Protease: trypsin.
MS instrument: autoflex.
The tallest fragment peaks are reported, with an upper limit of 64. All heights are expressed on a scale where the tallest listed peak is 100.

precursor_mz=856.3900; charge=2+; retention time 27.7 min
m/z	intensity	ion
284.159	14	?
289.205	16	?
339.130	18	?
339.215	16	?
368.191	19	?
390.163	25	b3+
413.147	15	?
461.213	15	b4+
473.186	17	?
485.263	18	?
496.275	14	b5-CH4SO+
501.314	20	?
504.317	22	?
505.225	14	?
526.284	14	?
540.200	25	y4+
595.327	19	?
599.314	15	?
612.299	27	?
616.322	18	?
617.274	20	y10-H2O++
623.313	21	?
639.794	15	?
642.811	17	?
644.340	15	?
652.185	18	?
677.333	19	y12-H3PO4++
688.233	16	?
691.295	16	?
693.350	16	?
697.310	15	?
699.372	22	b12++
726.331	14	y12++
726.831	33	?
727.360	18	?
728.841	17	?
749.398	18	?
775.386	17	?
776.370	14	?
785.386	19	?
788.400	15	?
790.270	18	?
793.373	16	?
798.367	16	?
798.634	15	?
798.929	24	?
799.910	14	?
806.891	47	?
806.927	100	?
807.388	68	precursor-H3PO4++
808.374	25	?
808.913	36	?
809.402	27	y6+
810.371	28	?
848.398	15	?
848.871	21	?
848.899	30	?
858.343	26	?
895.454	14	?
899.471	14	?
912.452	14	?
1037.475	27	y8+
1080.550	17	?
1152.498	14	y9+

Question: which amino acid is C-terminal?
E, glutamate.

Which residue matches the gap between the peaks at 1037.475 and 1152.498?
Measured gap 115.023 versus residue mass 115.027: a match to aspartate (D).

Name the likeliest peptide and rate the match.
  M[+15.9949]IEAVDNNLRPKS[+79.9663]E, probability 99%

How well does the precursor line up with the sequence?
The mass error is +0.4 ppm, as the calculated m/z is 856.3897.

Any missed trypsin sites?
n = 1; after K12.

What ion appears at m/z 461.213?
The signal at m/z 461.213 is annotated b4+: the first 4 residues (MIEA), charge 1+.